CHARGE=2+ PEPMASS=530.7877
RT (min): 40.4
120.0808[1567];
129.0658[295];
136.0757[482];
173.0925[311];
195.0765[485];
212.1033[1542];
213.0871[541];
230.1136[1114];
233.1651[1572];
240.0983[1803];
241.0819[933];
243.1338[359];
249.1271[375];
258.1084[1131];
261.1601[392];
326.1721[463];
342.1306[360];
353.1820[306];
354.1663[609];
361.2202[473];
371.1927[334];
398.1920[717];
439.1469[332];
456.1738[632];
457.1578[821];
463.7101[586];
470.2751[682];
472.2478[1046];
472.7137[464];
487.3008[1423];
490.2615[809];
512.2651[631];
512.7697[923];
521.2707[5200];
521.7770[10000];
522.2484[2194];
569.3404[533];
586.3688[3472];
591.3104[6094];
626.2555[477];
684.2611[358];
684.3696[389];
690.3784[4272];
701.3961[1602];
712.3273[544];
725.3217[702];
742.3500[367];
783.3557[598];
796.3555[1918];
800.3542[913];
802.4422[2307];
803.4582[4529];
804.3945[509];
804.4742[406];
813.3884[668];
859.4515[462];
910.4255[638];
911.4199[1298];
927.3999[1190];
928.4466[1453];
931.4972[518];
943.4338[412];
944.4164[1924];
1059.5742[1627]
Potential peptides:
1. QEIVTERSV [secure]
Chemical formula: C44H77N13O17 | Monoisotopic mass: 1059.5560 Da | Mass error: +4.5 ppm | Share of listed intensity explained: 41% | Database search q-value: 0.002 | Source protein: Desmoglein-2 (DSG2, Q14126) | Residues: 904-912
What each peak is:
mz,ion
230.1136,a2
240.0983,b2-H2O
241.0819,b2-NH3
243.1338,internal EI
258.1084,b2
353.1820,b3-H2O
354.1663,b3-NH3
361.2202,y3
371.1927,b3
472.2478,b8++
490.2615,y4
521.7770,parent-H2O++
591.3104,y5
690.3784,y6
803.4582,y7
Likely co-fragmented peptide: QETDVRAQI, charge 2, m/z 530.28; its peaks: y4 487.3008, y5 586.3688, y6 701.3961, y7 802.4422, b8 928.4466

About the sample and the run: The sample was prepared from Homo sapiens. Conditions of this sample: material: primary tumor tissue (large intestine); clinical group: mucinous adenocarcinoma; extract: HLA class I peptides (W6/32 immunoprecipitation). The experiment did not involve protease digestion of the sample. The instrument used was Orbitrap Ascend.